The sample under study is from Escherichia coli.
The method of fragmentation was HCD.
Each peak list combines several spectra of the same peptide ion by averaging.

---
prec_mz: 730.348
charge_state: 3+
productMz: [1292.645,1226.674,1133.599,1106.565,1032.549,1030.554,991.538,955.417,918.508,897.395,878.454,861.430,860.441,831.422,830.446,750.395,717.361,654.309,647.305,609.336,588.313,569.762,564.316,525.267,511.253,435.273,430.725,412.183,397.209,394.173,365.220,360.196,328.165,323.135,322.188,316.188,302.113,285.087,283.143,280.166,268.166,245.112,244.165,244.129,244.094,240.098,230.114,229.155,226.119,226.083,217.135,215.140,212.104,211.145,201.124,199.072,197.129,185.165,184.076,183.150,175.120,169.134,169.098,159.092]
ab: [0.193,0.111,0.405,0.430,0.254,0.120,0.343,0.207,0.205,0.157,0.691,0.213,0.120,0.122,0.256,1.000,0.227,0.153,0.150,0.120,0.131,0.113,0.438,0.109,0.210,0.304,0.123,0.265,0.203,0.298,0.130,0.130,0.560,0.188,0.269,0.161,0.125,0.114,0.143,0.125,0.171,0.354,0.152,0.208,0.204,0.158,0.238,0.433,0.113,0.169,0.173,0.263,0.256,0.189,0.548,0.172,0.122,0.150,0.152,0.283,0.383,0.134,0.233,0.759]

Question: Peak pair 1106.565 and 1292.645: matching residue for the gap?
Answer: The match is tryptophan (W): gap 186.080, residue mass 186.079.

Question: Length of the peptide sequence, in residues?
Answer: 17 residues long.

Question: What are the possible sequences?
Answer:
1. ENPAVEQEWDIQWEIFR (99%)

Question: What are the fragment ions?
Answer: 175.120 -> y1, 322.188 -> y2, 435.273 -> y3, 564.316 -> y4, 750.395 -> y5, 878.454 -> y6, 991.538 -> y7, 1106.565 -> y8, 1292.645 -> y9, 244.094 -> b2, 412.183 -> b4, 511.253 -> b5, 897.395 -> b8, 860.441 -> y6-18, 861.430 -> y6-17, 430.725 -> y6-18^2, 226.083 -> b2-18, 323.135 -> b3-18, 394.173 -> b4-18, 169.098 -> PA internal, 212.104 -> NP internal, 268.166 -> PAV internal, 283.143 -> NPA internal, 302.113 -> WD internal, 397.209 -> PAVE internal, 525.267 -> PAVEQ internal, 654.309 -> PAVEQE internal, 159.092 -> W immonium

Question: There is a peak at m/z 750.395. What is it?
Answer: The ion at m/z 750.395 is y5, corresponding to the last 5 residues (WEIFR), charge 1+.

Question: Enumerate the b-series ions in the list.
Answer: b2, b4, b5 and b8.

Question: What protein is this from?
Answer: Uncharacterized protein YjaG (yjaG, P32680), residues 146 to 162.